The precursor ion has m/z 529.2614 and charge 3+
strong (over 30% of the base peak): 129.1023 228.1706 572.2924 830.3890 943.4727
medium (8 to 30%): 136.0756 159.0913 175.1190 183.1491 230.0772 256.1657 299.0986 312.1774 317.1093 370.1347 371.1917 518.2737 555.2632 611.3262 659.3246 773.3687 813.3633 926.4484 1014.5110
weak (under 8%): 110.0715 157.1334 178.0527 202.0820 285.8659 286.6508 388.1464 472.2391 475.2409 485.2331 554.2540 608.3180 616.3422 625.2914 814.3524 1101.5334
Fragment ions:
- H immonium, 110.0715
- a1, 129.1023
- Y immonium, 136.0756
- y1, 175.1190
- int(NS), 202.0820
- a2, 228.1706
- int(DN), 230.0772
- b2, 256.1657
- y4^2, 286.6508
- int(DNS-18), 299.0986
- y2, 312.1774
- int(DNS), 317.1093
- b3, 371.1917
- int(DNSA), 388.1464
- y8^2, 472.2391
- y3, 475.2409
- b4, 485.2331
- b5-18, 554.2540
- y4-17, 555.2632
- y4, 572.2924
- b6-18, 625.2914
- y5, 659.3246
- y6, 773.3687
- y7-17, 813.3633
- y7, 830.3890
- y8-17, 926.4484
- y8, 943.4727
- y9, 1014.5110
- y10, 1101.5334
First choice: [+57.0215]-VVDNSALGNSPYHR, probability 75%
Neutral mass: 1584.762 Da

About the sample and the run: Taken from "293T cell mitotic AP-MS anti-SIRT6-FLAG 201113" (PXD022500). Sample organism: Homo sapiens. Conditions of this sample: strain: HEK293T; material: cells; treatment: paclitaxel (mitotic arrest); time: mitosis; medium: DMEM with 10% fetal bovine serum; extract: anti-FLAG immunoprecipitation, in-gel digest. Protease: trypsin. The instrument in this experiment was Q Exactive HF; ions were fragmented by HCD.